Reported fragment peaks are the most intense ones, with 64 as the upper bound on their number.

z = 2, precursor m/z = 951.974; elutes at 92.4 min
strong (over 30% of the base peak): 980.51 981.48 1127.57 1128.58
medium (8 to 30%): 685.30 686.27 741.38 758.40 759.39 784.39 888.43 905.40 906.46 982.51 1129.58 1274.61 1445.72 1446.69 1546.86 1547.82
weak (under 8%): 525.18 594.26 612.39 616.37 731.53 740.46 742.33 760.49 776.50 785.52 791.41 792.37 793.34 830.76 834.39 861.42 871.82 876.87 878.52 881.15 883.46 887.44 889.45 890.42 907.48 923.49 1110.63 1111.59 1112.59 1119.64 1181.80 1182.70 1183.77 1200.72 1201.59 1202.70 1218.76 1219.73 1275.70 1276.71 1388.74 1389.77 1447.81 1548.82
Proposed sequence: AATITGNFFPVVC(+57.02)GSSFK
Probability: 0.99
Modifications: carbamidomethylation on C13
Calculated monoisotopic mass: 1901.9346 Da
Explained intensity: 76%
Cleavages seen: 11 of 17
Protein match: Elongation factor G (fusA, Q601W8)
Species: Mesomycoplasma hyopneumoniae
Measured neutral mass: 1901.933 Da
Order not shown by the fragments: T3-I4, G14-K18
Interpreted peaks: 525.18: y5, 612.39: b7-NH3, 685.30: y6, 686.27: y6+i, 758.40: b8-H2O, 759.39: b8-NH3, 760.49: b8-NH3+i, 776.50: b8, 784.39: y7, 785.52: y7+i, 881.15: y16²⁺, 883.46: y8, 905.40: b9-H2O, 923.49: b9, 980.51: y9, 981.48: y9+i, 1110.63: y10-NH3, 1119.64: b11, 1127.57: y10, 1128.58: y10+i, 1200.72: b12-H2O, 1218.76: b12, 1219.73: b12+i, 1274.61: y11, 1275.70: y11+i, 1388.74: y12, 1389.77: y12+i, 1445.72: y13, 1446.69: y13+i, 1546.86: y14, 1547.82: y14+i

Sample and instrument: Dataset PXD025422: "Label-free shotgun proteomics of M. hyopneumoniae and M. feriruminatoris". Species in the dataset: Mesomycoplasma hyopneumoniae 232 and Mycoplasma feriruminatoris. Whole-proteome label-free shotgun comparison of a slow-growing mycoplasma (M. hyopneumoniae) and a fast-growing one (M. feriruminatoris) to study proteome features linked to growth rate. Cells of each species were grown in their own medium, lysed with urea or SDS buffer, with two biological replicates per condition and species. The peptides come from proteins digested with trypsin. Data were collected with CID fragmentation on LTQ Orbitrap Velos. Fragment m/z values are accurate only to about 0.5.